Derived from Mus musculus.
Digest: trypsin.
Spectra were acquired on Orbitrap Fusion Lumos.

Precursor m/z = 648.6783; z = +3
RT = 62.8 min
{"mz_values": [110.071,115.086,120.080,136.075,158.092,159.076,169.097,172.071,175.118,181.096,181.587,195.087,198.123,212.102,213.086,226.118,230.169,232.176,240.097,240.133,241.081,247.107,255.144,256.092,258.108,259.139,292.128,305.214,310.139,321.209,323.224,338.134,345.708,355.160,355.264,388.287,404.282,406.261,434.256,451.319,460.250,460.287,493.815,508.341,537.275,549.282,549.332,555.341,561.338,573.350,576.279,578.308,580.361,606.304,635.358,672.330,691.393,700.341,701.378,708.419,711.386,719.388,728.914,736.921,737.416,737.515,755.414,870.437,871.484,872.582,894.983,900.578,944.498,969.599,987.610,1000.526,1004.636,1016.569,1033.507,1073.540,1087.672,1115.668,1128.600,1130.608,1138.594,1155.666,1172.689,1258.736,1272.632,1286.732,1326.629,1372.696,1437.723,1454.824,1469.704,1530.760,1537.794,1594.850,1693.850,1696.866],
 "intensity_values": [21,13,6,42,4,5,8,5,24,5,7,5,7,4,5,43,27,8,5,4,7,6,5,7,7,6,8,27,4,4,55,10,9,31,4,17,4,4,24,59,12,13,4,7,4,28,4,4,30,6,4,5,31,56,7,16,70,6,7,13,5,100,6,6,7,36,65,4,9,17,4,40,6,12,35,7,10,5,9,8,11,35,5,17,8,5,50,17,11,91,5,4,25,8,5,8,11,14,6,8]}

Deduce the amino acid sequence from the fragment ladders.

With a charge of 3+, the precursor at m/z 648.6783 amounts to 1943.013 Da as a neutral molecule.

y ladder (C-terminus first), start = water + proton (19.018):
y1 451.319: +432.301 = K(+304.21)
y2 580.361: +129.042 = E
y3 708.419: +128.058 = Q
y4 871.484: +163.065 = Y
y5 1000.526: +129.042 = E
Step from the final y ion to the whole peptide (MH+): 943.49 = an unresolved gap

The b-ion series, read from the N-terminus, with a start of 1.007 (one proton):
b1 434.256: +433.249 = E with the terminal +304.21
b2 549.282: +115.026 = perhaps D
b3 606.304: +57.022 = G
b4 719.388: +113.084 = L/I
b6 944.498: +225.110 = a mass that would fit P + Q
b7 1073.540: +129.042 = E

These steps get as far as (tmtpro)-E(115.026 Da)GL(225.110 Da)EYQEK(tmtpro), leaving the gaps open. Any L could be I.

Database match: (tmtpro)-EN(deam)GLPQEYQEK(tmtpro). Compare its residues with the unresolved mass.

- N(deam): calculated 115.027, observed 115.026
- PQ: calculated 225.111, observed 225.110
The peptide's calculated mass is 1943.013 Da.

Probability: 99%
Peak identities:
* 451.32 = y1
* 580.36 = y2
* 708.42 = y3
* 871.48 = y4
* 1000.53 = y5
* 434.26 = b1
* 549.28 = b2
* 606.30 = b3
* 719.39 = b4
* 944.50 = b6
* 1073.54 = b7
* 691.39 = y3-NH3
* 345.71 = y3-H2O++
* 701.38 = b4-H2O
* 406.26 = a1
* 578.31 = a3
* 355.16 = int(PQE)
* 136.08 = imm Y
* 305.21 = intact tag